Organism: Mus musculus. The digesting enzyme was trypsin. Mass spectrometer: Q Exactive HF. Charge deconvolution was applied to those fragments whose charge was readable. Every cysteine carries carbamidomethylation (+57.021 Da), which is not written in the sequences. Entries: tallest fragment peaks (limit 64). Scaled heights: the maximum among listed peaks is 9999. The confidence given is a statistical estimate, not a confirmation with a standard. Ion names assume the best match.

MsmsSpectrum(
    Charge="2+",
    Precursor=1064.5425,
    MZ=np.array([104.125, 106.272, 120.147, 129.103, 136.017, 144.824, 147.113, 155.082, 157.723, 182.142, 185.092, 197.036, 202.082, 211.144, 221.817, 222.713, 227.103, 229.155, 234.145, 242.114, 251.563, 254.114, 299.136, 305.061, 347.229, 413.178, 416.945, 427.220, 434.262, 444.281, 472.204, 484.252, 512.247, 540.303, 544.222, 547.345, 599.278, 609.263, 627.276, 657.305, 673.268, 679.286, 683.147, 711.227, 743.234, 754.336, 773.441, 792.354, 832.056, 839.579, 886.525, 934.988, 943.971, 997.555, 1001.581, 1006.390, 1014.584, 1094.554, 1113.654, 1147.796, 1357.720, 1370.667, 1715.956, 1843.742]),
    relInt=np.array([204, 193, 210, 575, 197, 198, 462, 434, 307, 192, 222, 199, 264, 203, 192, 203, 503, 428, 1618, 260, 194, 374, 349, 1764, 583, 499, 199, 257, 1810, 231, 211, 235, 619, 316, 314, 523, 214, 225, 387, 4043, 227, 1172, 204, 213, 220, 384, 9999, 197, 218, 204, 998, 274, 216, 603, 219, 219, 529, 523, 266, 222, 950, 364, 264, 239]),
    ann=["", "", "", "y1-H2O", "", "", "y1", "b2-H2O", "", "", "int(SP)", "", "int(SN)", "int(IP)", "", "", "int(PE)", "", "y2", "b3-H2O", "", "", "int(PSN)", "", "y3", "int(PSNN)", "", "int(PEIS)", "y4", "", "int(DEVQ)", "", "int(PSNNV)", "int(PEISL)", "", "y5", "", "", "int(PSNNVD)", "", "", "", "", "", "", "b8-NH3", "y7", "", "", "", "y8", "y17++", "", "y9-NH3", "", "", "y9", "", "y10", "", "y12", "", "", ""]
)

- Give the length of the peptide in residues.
  Length: 20 residues.

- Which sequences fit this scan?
  ATSPSNNVDEVQIPEISLSK (prob. 99%)

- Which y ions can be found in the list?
  y1, y2, y3, y4, y5, y7, y8, y9, y10, y12 and y17.